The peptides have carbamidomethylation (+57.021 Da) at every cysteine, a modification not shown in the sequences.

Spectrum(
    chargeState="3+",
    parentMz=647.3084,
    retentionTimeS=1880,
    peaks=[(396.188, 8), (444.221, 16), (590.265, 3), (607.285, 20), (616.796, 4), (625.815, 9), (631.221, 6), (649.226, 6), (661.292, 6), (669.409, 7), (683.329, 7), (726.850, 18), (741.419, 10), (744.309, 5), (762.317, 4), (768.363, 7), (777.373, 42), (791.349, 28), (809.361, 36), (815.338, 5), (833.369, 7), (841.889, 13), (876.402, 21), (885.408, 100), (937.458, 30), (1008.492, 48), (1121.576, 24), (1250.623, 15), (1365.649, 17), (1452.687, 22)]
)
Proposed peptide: AVSETSDELAKW[+15.9949]YGPDR, probability 90%
Modifications: oxidation on W12 | Chemical formula: C84H126N22O31 | Theoretical neutral mass: 1938.8959 Da | Share of listed intensity explained: 81% | Bond coverage: 11 of 16 | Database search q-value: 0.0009 | Precursor neutral mass: 1938.903 Da
Interpreted peaks: y4 (444.221), y5 (607.285), y6 (809.361), y7 (937.458), y8 (1008.492), y9 (1121.576), y10 (1250.623), y10(2+) (625.815), y11 (1365.649), y11(2+) (683.329), y12 (1452.687), y12(2+) (726.850), y14(2+) (841.889), y15(2+) (885.408), y5-17 (590.265), y6-18 (791.349), y14-17(2+) (833.369), y15-18(2+) (876.402), b14-18(2+) (768.363)

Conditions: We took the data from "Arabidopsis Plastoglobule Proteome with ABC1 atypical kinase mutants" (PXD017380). Derived from Arabidopsis thaliana. Conditions of this sample: strain: Col-0; time: 2.5 weeks growth; medium: soil, 16 hour photoperiod. Enzymatic digestion was performed using trypsin. Which instrument? Q Exactive.